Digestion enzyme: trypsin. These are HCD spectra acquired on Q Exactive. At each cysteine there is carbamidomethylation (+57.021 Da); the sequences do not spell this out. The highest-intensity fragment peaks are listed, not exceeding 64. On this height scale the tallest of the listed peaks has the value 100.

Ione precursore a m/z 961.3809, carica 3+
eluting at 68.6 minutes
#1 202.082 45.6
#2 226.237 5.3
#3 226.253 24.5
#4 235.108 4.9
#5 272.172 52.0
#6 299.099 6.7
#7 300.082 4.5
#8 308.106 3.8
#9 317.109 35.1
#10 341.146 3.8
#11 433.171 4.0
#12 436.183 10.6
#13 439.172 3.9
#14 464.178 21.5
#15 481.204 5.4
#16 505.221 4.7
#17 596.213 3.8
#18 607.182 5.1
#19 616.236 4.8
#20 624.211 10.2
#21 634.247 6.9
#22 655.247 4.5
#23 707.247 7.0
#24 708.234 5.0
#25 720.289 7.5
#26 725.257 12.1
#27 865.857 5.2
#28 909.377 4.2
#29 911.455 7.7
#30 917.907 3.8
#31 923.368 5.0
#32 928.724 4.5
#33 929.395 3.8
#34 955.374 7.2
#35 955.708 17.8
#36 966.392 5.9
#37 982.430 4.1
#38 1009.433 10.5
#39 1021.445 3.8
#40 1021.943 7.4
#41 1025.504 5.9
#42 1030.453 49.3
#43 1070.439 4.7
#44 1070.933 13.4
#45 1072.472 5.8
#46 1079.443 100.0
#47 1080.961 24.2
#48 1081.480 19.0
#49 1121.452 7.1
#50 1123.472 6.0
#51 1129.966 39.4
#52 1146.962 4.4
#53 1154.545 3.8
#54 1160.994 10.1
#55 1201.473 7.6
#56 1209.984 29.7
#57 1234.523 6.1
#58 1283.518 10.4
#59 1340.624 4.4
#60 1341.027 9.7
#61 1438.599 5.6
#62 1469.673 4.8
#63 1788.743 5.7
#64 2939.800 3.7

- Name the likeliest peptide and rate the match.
  * NSDFCTPENSYEWENPKESES(+79.97)PR - 98%

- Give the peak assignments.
  y2 (272.172) | y3 (439.172) | y5 (655.247) | y8 (1009.433) | y8++ (505.221) | y9 (1123.472) | y11 (1438.599) | y13++ (865.857) | y14++ (909.377) | y15++ (966.392) | y17++ (1079.443) | y18++ (1129.966) | y19++ (1209.984) | y20++ (1283.518) | y21++ (1341.027) | y22+++ (923.368) | b2 (202.082) | b3 (317.109) | b4 (464.178) | b5 (624.211) | b6 (725.257) | y8-H3PO4 (911.455) | y9-H3PO4 (1025.504) | y10-H3PO4 (1154.545) | y10-H2O (1234.523) | y11-H3PO4 (1340.624) | y12-H3PO4 (1469.673) | y17-H3PO4++ (1030.453) | y17-H2O++ (1070.439) | y17-NH3++ (1070.933) | y18-NH3++ (1121.452) | y19-H3PO4++ (1160.994) | y19-NH3++ (1201.473) | b3-H2O (299.099) | b3-NH3 (300.082) | b5-NH3 (607.182) | b6-H2O (707.247) | b6-NH3 (708.234) | a4 (436.183) | a5 (596.213) | prec-H3PO4+++ (928.724) | prec-H2O+++ (955.374) | prec-NH3+++ (955.708) | internal FC (308.106) | internal PEN (341.146) | internal PENSYE (720.289)